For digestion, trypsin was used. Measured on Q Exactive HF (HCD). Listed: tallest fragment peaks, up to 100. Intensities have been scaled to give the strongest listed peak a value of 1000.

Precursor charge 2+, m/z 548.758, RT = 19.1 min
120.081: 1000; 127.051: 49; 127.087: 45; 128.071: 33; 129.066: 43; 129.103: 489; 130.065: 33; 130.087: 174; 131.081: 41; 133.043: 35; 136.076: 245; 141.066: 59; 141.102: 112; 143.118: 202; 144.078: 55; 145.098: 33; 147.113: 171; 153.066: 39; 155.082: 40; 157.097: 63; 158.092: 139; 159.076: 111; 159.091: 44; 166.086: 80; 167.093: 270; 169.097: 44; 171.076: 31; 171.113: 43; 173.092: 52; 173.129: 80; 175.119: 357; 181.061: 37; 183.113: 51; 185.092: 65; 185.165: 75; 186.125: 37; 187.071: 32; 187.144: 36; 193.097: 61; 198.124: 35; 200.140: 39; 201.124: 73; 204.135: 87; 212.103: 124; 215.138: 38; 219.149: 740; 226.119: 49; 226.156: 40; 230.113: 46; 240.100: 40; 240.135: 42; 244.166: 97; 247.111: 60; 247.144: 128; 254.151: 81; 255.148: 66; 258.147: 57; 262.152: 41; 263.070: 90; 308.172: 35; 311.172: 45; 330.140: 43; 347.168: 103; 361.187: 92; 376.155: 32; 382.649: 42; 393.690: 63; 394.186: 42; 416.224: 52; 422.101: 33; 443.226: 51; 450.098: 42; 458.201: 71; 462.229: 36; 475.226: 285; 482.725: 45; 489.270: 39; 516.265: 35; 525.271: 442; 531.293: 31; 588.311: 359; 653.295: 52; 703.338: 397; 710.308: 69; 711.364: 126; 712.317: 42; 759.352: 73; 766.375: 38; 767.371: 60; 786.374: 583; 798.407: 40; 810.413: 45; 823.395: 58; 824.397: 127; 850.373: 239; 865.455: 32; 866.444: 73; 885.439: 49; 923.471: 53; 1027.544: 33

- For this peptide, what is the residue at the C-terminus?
  Arginine [R].

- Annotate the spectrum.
  175.119 -> y1 +R | 347.168 -> y2 +D(cam) | 475.226 -> y3 +Q | 588.311 -> y4 +I | 703.338 -> y5 +D | 850.373 -> y6 +M(ox) | 247.144 -> b2 +FV | 158.092 -> y1-NH3 | 330.140 -> y2-NH3 | 458.201 -> y3-NH3 | 786.374 -> y6-CH4SO | 885.439 -> y7-CH4SO | 219.149 -> a2 | 376.155 -> int M(ox)DI | 120.081 -> immonium F

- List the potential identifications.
  FVM(ox)DIQD(cam)R (strong)

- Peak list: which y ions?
  y1, y2, y3, y4, y5 and y6.

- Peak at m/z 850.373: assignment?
  Ion y6 is the peak at m/z 850.373: the last 6 residues (MDIQDR), charge 1+.

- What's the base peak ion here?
  m/z 120.081, ion immonium F, the immonium ion of phenylalanine.

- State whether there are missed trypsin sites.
  Missed cleavages: none.